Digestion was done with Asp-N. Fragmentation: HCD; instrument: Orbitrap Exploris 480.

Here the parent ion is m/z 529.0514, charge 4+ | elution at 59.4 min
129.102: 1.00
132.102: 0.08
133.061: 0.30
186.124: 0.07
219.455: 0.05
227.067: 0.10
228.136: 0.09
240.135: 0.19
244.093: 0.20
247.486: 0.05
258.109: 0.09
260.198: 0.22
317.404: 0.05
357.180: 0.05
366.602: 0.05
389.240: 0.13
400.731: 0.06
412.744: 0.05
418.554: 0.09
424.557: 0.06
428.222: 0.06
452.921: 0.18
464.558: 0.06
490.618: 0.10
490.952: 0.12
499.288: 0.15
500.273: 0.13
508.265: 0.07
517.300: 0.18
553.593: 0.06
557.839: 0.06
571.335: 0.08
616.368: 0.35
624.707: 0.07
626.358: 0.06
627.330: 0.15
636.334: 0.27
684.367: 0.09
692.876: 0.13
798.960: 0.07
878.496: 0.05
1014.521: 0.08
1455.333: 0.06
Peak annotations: 132.102 = y1, 186.124 = int(GK), 227.067 = b2-NH3, 228.136 = int(VQ), 244.093 = b2, 258.109 = int(QE), 260.198 = y2, 389.240 = y3, 424.557 = b12+++, 499.288 = y4-H2O, 500.273 = y4-NH3, 517.300 = y4, 616.368 = y5, 627.330 = b12-H2O++, 636.334 = b12++, 684.367 = b13-NH3++, 692.876 = b13++, 1014.521 = b10
Ranking:
1. DQGKKGTLADKEIIVQEKL (99%)
Modifications: none
Intensity explained: 46%
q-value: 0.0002
Residues whose order the peaks leave open: D1-Q2, G3-D10, K11-E12